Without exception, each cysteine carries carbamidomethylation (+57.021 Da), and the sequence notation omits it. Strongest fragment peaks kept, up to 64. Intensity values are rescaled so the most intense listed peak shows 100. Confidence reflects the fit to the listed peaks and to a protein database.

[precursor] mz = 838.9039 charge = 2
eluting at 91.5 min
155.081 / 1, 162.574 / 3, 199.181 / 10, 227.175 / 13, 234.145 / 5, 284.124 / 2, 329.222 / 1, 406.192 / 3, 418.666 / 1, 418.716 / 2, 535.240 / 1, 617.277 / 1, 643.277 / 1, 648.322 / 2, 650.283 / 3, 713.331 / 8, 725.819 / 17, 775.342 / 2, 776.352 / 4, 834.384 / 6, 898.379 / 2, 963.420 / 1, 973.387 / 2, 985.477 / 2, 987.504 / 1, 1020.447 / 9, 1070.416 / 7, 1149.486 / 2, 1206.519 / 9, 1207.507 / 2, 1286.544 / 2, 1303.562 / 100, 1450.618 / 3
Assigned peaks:
234.145 y2
406.192 y4
535.240 y5
648.322 y6
834.384 y8
963.420 y9
1020.447 y10
1149.486 y11
1206.519 y12
1303.562 y13
1450.618 y14
725.819 y14++
227.175 b2
1286.544 y13-NH3
643.277 y13-H2O++
199.181 a2
155.081 int. PG
284.124 int. PGE
Assignment: LLFPGEGEGELEGDSK
Conf.: 0.99
Alternatives: none found
PTMs: none; Chemical formula: C73H113N17O28; Explained intensity: 82%; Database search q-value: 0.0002; Protein: Phosphatidate cytidylyltransferase (LOC113049943, A0A6P6K9A2); Residues: 120-135

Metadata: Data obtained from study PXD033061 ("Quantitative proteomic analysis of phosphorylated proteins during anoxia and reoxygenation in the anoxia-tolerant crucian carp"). Source organism: Carassius carassius. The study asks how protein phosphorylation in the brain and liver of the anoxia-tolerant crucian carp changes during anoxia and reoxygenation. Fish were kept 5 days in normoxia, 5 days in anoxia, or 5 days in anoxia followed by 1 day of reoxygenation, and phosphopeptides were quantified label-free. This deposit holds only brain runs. Sample details: material: brain; extract: phosphopeptides (TiO2 enrichment). The protease here was trypsin. The mass spectrometer used for acquisition was Q Exactive.